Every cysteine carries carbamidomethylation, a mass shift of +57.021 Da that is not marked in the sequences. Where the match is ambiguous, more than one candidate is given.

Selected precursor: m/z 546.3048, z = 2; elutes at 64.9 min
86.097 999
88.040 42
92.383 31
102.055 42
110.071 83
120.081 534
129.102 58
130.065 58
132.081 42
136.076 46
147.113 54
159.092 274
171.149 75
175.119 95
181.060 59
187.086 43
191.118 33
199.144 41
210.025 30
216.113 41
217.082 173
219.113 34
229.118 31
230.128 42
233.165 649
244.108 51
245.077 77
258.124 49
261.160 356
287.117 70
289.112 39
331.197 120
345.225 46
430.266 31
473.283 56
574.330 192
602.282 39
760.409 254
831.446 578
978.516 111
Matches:
1) IFAWTQGLR - secure
PTMs: none
Formula: C52H78N14O12
Monoisotopic mass: 1090.5924 Da
Precursor mass error: +2.5 ppm
Cleavages seen: 7 of 8
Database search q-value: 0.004
Protein's organism: Porites lobata
Cleavage: one end was not made by the enzyme
Order not shown by the fragments: G7-L8
Assignments: 86.097 L/I immonium; 120.081 F immonium; 159.092 W immonium; 175.119 y1; 191.118 int(FA-CO); 219.113 int(FA); 230.128 int(AW-CO); 233.165 a2; 258.124 int(AW); 261.160 b2; 345.225 y3; 473.283 y4; 574.330 y5; 760.409 y6; 831.446 y7; 978.516 y8

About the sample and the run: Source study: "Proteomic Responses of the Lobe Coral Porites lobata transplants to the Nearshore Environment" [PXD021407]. In terms of species, the sample is from Porites lobata. Recorded for this sample: material: coral fragment; extract: host S9 post-mitochondrial protein fraction, tryptic digest. The protease used was trypsin. Acquired on Q Exactive with HCD.